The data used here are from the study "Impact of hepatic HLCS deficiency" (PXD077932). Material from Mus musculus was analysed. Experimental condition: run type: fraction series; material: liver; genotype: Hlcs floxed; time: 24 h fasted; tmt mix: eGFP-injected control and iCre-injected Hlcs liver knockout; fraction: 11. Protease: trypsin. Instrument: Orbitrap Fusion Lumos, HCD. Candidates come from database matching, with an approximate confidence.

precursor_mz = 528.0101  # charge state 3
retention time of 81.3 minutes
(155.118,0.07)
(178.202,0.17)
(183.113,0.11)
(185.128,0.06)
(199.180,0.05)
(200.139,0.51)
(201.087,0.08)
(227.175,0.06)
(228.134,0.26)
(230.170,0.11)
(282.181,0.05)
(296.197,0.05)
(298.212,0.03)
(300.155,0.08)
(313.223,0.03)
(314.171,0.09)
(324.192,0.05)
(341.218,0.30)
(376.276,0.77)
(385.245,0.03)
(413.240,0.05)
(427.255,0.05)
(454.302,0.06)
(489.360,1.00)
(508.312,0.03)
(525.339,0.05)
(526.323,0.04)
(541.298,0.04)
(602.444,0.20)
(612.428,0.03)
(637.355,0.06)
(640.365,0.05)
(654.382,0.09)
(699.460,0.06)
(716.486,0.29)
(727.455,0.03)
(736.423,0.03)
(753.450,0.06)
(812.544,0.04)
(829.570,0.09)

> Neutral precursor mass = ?
A neutral mass of 1581.008 Da follows from (m/z − 1.00728) × 3.

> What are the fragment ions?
[(376.28, "y1"), (489.36, "y2"), (602.44, "y3"), (716.49, "y4"), (829.57, "y5"), (228.13, "b2"), (341.22, "b3"), (454.30, "b4"), (525.34, "b5"), (654.38, "b6"), (753.45, "b7"), (699.46, "y4-NH3"), (812.54, "y5-NH3"), (324.19, "b3-NH3"), (508.31, "b5-NH3"), (637.36, "b6-NH3"), (736.42, "b7-NH3"), (200.14, "a2"), (313.22, "a3"), (185.13, "internal LA"), (199.18, "internal LL-CO"), (201.09, "internal AE"), (227.18, "internal LL"), (298.21, "internal LLA"), (300.16, "internal AEV"), (314.17, "internal LAE"), (413.24, "internal LAEV"), (427.26, "internal LLAE"), (230.17, "intact tag")]

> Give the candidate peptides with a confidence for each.
NLLLAEVINIIK(+229.16), confident, 99%

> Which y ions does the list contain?
y1, y2, y3, y4 and y5.

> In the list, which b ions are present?
b2, b3, b4, b5, b6 and b7.

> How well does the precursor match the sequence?
Theoretical m/z 528.0095; mass error +1.0 ppm.